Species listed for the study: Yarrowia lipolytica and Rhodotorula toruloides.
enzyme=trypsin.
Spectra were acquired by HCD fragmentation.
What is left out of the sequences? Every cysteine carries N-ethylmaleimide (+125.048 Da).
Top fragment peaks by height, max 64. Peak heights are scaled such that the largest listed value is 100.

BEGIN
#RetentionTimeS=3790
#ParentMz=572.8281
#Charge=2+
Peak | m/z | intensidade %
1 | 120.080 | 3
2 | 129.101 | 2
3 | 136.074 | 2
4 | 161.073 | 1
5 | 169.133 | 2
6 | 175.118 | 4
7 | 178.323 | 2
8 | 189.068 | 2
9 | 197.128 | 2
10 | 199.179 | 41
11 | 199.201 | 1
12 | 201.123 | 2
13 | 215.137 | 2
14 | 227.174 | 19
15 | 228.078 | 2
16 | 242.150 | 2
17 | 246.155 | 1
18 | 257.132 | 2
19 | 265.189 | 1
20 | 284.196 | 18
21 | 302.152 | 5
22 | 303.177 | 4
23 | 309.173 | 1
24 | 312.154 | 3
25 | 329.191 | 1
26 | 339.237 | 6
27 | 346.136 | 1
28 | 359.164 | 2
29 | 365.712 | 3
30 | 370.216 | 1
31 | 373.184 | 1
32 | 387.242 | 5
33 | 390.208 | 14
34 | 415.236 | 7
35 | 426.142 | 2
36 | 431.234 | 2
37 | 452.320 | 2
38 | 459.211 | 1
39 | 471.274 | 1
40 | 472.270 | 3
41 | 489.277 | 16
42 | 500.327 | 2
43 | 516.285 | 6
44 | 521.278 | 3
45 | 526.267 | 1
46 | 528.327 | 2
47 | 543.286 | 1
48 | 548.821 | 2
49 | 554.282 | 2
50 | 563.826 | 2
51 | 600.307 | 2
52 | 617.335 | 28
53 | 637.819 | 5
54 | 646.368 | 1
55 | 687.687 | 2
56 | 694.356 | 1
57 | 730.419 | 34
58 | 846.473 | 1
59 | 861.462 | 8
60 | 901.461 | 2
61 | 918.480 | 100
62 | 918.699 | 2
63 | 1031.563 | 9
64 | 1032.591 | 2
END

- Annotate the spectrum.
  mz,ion
161.073,int. GM-CO
175.118,y1
189.068,int. GM
199.179,a2
227.174,b2
242.150,int. LQ
246.155,y2
284.196,b3
302.152,int. LGM
303.177,y3
309.173,y6++
365.712,y7++
373.184,y4-NH3
387.242,a4
390.208,y4
415.236,b4
431.234,y8++
489.277,y5
516.285,y10++
563.826,parent-H2O++
600.307,y6-NH3
617.335,y6
730.419,y7
861.462,y8
901.461,y9-NH3
918.480,y9
1031.563,y10

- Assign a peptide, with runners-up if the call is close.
  LLGMLQVSGAR
Conf.: 99%

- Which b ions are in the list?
  b2, b3 and b4.